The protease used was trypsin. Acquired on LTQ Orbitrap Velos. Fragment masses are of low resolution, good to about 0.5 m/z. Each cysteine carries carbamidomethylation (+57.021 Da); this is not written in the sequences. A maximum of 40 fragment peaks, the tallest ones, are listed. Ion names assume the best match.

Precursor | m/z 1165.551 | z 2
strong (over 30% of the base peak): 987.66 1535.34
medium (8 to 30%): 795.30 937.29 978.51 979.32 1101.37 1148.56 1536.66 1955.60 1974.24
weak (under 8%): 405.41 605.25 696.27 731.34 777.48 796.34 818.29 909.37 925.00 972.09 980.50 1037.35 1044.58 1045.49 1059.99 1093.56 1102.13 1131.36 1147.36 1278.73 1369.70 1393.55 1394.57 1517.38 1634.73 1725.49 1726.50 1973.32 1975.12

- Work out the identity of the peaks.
  y6 (605.25), y9 +CGD (937.29), y14 (1535.34), y15 +V (1634.73), y18++ +PEI (987.66), y20++ +LD (1101.37), b6 (696.27), b7 +V (795.30), b11 (1278.73), b12 +D (1393.55), b15 +CGD (1725.49), y14-H2O (1517.38), y18-H2O (1955.60), y18-H2O++ (978.51), b13-NH3 (1536.66), b7 isotope (796.34), b12 isotope (1394.57)

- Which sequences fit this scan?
  KLDPEIVPEEKDCGDAEGNSK
Certainty: firm

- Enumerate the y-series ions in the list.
  y6, y9, y14, y15, y18 and y20.

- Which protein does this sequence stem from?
  mRNA cap guanine-N(7) methyltransferase (RNMT, O43148), residues 83 to 103.

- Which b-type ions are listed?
  b6, b7, b11, b12 and b15.

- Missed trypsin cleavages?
  2, C-terminal to K1 and K11.